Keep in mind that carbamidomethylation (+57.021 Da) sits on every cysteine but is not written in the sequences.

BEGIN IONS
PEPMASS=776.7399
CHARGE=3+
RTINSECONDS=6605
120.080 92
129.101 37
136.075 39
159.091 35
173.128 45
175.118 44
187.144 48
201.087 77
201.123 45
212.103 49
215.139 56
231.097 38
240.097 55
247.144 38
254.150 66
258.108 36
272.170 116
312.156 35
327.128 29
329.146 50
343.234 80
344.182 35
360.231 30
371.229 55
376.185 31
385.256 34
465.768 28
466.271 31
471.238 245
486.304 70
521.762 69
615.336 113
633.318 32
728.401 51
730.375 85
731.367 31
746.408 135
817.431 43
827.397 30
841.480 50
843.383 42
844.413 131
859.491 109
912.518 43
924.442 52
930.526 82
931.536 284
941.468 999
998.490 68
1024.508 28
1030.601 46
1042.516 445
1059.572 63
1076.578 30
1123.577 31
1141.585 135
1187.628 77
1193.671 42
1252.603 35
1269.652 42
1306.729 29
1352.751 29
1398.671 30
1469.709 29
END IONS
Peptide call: LTGVFDLLAEQVTPNDETLPR (confident, 99%)
Mods: none
Elemental formula: C103H166N26O35
Theoretical neutral mass: 2327.2009 Da
Taxon: Toxoplasma gondii
Residues whose order the peaks leave open: L1-T2, G3-V4, F5-D6, D16-E17
Peaks accounted for: 175.118 is y1; 272.170 is y2; 385.256 is y3; 486.304 is y4; 730.375 is y6; 844.413 is y7; 941.468 is y8; 471.238 is y8²⁺; 1042.516 is y9; 521.762 is y9²⁺; 1141.585 is y10; 1269.652 is y11; 1398.671 is y12; 1469.709 is y13; 215.139 is b2; 371.229 is b4; 633.318 is b6; 746.408 is b7; 859.491 is b8; 930.526 is b9; 1059.572 is b10; 1187.628 is b11; 827.397 is y7-NH3; 924.442 is y8-NH3; 1024.508 is y9-H2O; 1123.577 is y10-H2O; 1252.603 is y11-NH3; 254.150 is b3-H2O; 728.401 is b7-H2O; 841.480 is b8-H2O; 912.518 is b9-H2O; 187.144 is a2; 343.234 is a4; 173.128 is int VT-CO; 201.087 is int AE; 201.123 is int VT; 212.103 is int PN; 231.097 is int ET; 240.097 is int EQ-H2O; 247.144 is int VF; 258.108 is int EQ; 327.128 is int PND; 329.146 is int AEQ; 344.182 is int ETL; 376.185 is int FDL; 120.080 is Imm-F

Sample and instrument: The sample was prepared from Toxoplasma gondii ME49. The sample: strain: ME49; extract: in-gel tryptic digest. Digested with trypsin. The measurements were made on Orbitrap Eclipse.